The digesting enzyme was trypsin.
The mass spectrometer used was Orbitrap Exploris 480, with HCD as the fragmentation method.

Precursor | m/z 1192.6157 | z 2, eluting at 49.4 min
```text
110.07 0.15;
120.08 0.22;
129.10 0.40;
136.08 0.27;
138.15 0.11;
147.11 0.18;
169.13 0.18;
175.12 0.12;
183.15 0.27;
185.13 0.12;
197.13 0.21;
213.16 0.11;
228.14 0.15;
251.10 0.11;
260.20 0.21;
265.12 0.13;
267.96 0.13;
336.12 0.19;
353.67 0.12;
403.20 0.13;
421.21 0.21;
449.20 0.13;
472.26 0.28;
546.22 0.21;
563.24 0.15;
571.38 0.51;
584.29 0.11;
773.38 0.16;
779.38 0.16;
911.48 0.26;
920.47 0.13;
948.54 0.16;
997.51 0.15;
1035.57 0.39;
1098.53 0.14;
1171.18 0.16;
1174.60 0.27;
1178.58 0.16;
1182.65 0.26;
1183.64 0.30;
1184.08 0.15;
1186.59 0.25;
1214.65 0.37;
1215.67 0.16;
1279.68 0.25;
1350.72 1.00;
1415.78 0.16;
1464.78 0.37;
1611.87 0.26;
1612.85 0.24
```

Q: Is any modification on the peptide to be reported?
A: No modifications to list.

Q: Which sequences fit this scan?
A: YDGINPIFNPAFSTFEPTILK
Confidence in the match: 0.99

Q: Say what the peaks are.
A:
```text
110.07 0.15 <unassigned>;
120.08 0.22 <imm(F)>;
129.10 0.40 <y1-H2O>;
136.08 0.27 <imm(Y)>;
138.15 0.11 <unassigned>;
147.11 0.18 <y1>;
169.13 0.18 <unassigned>;
175.12 0.12 <unassigned>;
183.15 0.27 <unassigned>;
185.13 0.12 <unassigned>;
197.13 0.21 <unassigned>;
213.16 0.11 <unassigned>;
228.14 0.15 <internal-IN>;
251.10 0.11 <a2>;
260.20 0.21 <y2>;
265.12 0.13 <unassigned>;
267.96 0.13 <unassigned>;
336.12 0.19 <b3>;
353.67 0.12 <unassigned>;
403.20 0.13 <internal-PAFS>;
421.21 0.21 <a4>;
449.20 0.13 <b4>;
472.26 0.28 <internal-NPIF>;
546.22 0.21 <b5-NH3>;
563.24 0.15 <b5>;
571.38 0.51 <y5>;
584.29 0.11 <unassigned>;
773.38 0.16 <b7>;
779.38 0.16 <unassigned>;
911.48 0.26 <y16(2+)>;
920.47 0.13 <b8>;
948.54 0.16 <y8>;
997.51 0.15 <unassigned>;
1035.57 0.39 <y9>;
1098.53 0.14 <unassigned>;
1171.18 0.16 <unassigned>;
1174.60 0.27 <unassigned>;
1178.58 0.16 <unassigned>;
1182.65 0.26 <y10>;
1183.64 0.30 <unassigned>;
1184.08 0.15 <parent-NH3(2+)>;
1186.59 0.25 <unassigned>;
1214.65 0.37 <unassigned>;
1215.67 0.16 <unassigned>;
1279.68 0.25 <unassigned>;
1350.72 1.00 <y12>;
1415.78 0.16 <unassigned>;
1464.78 0.37 <y13>;
1611.87 0.26 <y14>;
1612.85 0.24 <unassigned>
```

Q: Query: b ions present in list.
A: b3, b4, b5, b7 and b8.

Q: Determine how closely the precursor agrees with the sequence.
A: The m/z calculates to 1192.6123, so the error is +2.9 ppm.

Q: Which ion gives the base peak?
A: The peak at m/z 1350.72 comes from y12, that is, the last 12 residues (PAFSTFEPTILK), charge 1+.